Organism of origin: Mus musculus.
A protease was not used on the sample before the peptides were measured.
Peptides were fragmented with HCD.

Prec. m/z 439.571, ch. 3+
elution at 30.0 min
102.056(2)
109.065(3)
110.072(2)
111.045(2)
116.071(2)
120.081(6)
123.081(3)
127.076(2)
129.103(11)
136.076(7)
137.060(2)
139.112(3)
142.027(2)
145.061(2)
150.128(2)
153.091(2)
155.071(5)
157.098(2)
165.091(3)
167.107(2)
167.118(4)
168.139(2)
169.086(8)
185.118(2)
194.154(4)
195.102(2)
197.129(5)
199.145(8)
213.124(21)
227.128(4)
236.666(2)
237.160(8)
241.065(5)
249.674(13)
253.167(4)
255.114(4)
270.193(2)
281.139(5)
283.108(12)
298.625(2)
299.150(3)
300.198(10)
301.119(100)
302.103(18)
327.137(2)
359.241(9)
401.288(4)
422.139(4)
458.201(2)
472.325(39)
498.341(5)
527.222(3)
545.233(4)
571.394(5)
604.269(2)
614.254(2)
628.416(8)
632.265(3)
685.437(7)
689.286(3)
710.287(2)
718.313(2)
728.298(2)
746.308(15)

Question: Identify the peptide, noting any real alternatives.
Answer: ERDGSSGGVIRLA (0.99)

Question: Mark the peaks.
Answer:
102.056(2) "a1"
109.065(3) "none"
110.072(2) "none"
111.045(2) "none"
116.071(2) "none"
120.081(6) "none"
123.081(3) "none"
127.076(2) "none"
129.103(11) "none"
136.076(7) "none"
137.060(2) "none"
139.112(3) "none"
142.027(2) "none"
145.061(2) "none"
150.128(2) "none"
153.091(2) "none"
155.071(5) "none"
157.098(2) "none"
165.091(3) "none"
167.107(2) "none"
167.118(4) "none"
168.139(2) "none"
169.086(8) "none"
185.118(2) "none"
194.154(4) "none"
195.102(2) "none"
197.129(5) "none"
199.145(8) "none"
213.124(21) "none"
227.128(4) "none"
236.666(2) "y4^2"
237.160(8) "none"
241.065(5) "none"
249.674(13) "none"
253.167(4) "none"
255.114(4) "none"
270.193(2) "none"
281.139(5) "none"
283.108(12) "none"
298.625(2) "none"
299.150(3) "none"
300.198(10) "none"
301.119(100) "none"
302.103(18) "none"
327.137(2) "none"
359.241(9) "y3"
401.288(4) "none"
422.139(4) "none"
458.201(2) "b4"
472.325(39) "y4"
498.341(5) "none"
527.222(3) "b5-H2O"
545.233(4) "b5"
571.394(5) "y5"
604.269(2) "a6"
614.254(2) "b6-H2O"
628.416(8) "y6"
632.265(3) "b6"
685.437(7) "y7"
689.286(3) "b7"
710.287(2) "none"
718.313(2) "a8"
728.298(2) "b8-H2O"
746.308(15) "b8"